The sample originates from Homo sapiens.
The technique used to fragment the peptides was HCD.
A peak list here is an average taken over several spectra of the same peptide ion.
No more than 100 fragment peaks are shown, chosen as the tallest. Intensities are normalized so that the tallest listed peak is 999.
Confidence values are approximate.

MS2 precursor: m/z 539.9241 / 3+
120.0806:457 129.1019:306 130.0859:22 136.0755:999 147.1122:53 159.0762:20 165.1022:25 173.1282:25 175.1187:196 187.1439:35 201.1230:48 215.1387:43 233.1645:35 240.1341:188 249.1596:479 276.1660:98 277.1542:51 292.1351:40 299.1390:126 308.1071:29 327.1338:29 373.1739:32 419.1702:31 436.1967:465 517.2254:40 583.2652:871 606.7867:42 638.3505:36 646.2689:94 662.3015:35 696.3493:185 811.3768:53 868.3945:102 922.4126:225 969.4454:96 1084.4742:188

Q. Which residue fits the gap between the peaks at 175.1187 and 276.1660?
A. A difference of 101.0473 is observed; it matches threonine (T), residue mass 101.0477.

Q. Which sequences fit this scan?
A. YIEKDTGDIFC[Carbamidomethyl]TR
Reliability: very strong

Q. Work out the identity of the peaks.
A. 120.0806 (imm(F)) | 136.0755 (imm(Y)) | 159.0762 (int(TG)) | 175.1187 (y1) | 249.1596 (a2) | 276.1660 (y2) | 277.1542 (b2) | 292.1351 (y4 2+) | 308.1071 (int(FC[Carbamidomethyl])) | 373.1739 (int(EKD)) | 419.1702 (y3-NH3) | 436.1967 (y3) | 583.2652 (y4) | 606.7867 (y10 2+) | 662.3015 (y11-H2O 2+) | 696.3493 (y5) | 811.3768 (y6) | 868.3945 (y7) | 922.4126 (b8) | 969.4454 (y8) | 1084.4742 (y9)

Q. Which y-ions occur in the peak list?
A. y1, y2, y3, y4, y5, y6, y7, y8, y9 and y10.

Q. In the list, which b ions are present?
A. b2 and b8.

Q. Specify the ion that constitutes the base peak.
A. The ion at m/z 136.0755 is imm(Y), corresponding to the immonium ion of tyrosine.